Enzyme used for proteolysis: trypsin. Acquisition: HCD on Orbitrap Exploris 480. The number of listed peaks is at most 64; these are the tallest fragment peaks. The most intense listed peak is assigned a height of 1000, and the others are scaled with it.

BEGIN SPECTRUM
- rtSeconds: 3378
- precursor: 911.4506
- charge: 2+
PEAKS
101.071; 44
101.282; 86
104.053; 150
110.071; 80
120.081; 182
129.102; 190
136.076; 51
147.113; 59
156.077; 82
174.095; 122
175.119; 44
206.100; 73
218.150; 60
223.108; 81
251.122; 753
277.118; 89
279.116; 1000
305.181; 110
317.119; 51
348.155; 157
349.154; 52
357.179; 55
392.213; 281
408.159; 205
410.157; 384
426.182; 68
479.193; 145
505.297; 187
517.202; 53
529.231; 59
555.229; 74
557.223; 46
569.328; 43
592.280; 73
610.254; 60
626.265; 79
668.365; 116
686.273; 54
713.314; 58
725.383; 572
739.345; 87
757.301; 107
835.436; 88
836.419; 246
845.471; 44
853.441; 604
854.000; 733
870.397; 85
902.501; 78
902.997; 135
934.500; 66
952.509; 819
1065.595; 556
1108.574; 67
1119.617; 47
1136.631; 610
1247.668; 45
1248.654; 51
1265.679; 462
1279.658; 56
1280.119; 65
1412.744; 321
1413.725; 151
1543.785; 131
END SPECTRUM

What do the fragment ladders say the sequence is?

The 2+ precursor at m/z 911.4506 corresponds to a neutral mass of 1820.887 Da.

Series: y; read from: C-terminus; start: water plus a proton (19.018):
y1 147.113: +128.095 = K
y2 218.150: +71.037 = A
y3 305.181: +87.031 = S
y4 392.213: +87.032 = S
y5 505.297: +113.084 = L/I
y6 668.365: +163.068 = Y
y7 725.383: +57.018 = G
y8 853.441: +128.058 = Q
y9 952.509: +99.068 = V
y10 1065.595: +113.086 = L/I
y11 1136.631: +71.036 = A
y12 1265.679: +129.048 = E
y13 1412.744: +147.065 = F
y14 1543.785: +131.041 = M
From: last y ion; to: whole peptide (MH+); difference: 278.11 = a gap consistent with D + Y, or F + M

The b ladder begins at 1.007 (a proton) and is read from the N-terminus:
b2 279.116: +278.109 = a gap consistent with D + Y, or F + M
b3 410.157: +131.041 = M
b4 557.223: +147.066 = F
b5 686.273: +129.050 = E
b6 757.301: +71.028 = A
b7 870.397: +113.096 = L/I

So far the sequence reads [gap 278.109]MFEALVQGYLSSAK, with masses in place of the unread parts. Any L could be I.

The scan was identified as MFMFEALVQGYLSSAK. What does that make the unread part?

The gap of 278.109 is MF, calculated 278.109.
The whole peptide comes to 1820.884 Da, against 1820.887 measured.

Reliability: almost certain
Annotation: 147.113 -> y1 | 218.150 -> y2 | 305.181 -> y3 | 392.213 -> y4 | 505.297 -> y5 | 668.365 -> y6 | 725.383 -> y7 | 853.441 -> y8 | 952.509 -> y9 | 1065.595 -> y10 | 1136.631 -> y11 | 1265.679 -> y12 | 1412.744 -> y13 | 1543.785 -> y14 | 279.116 -> b2 | 410.157 -> b3 | 557.223 -> b4 | 686.273 -> b5 | 757.301 -> b6 | 870.397 -> b7 | 129.102 -> y1-H2O | 835.436 -> y8-H2O | 836.419 -> y8-NH3 | 934.500 -> y9-H2O | 1247.668 -> y12-H2O | 1248.654 -> y12-NH3 | 251.122 -> a2 | 529.231 -> a4 | 277.118 -> FE internal | 348.155 -> FEA internal | 349.154 -> QGY internal | 408.159 -> MFE internal | 426.182 -> FMF internal | 479.193 -> MFEA internal | 555.229 -> FMFE internal | 101.071 -> imm(Q) | 104.053 -> imm(M) | 120.081 -> imm(F) | 136.076 -> imm(Y)